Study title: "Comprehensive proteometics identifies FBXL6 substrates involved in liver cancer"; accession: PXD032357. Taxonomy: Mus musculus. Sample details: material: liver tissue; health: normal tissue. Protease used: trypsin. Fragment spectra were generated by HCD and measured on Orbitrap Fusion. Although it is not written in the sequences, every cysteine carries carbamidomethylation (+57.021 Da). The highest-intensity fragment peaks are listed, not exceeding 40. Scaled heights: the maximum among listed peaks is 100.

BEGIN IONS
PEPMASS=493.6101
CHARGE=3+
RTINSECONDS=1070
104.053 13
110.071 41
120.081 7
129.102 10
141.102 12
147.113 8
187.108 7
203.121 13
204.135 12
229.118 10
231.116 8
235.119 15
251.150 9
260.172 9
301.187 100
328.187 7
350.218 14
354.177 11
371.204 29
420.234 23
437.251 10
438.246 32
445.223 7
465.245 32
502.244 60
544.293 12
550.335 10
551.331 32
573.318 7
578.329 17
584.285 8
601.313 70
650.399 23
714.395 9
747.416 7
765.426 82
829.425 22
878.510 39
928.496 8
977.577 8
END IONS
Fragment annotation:
y1 147.11
y2 204.14
y3 301.19
y4 438.25
y5 551.33
y6 650.40
y7 765.43
y8 878.51
y9 977.58
b2 371.20
b3 502.24
b4 601.31
b5 714.40
b6 829.43
b7 928.50
y1-H2O 129.10
y2-NH3 187.11
y4-H2O 420.23
y7-H2O 747.42
b2-NH3 354.18
b4-NH3 584.29
a4 573.32
internal-MV-CO 203.12
internal-ID 229.12
internal-MV 231.12
internal-HP 235.12
internal-LH 251.15
internal-VID 328.19
internal-VLH 350.22
internal-DVLH 465.25
imm(M) 104.05
imm(H) 110.07
Likeliest peptide: K(+114.04)QMVIDVLHPGK (confidence 0.99)
Molecular formula: C65H111N19O18S; Bonds covered: 10 of 11; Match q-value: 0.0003; Protein: Small ribosomal subunit protein eS24 (Rps24, P62849); Position in protein: 21-32; Organism: Mus musculus; Precursor neutral mass: 1477.808 Da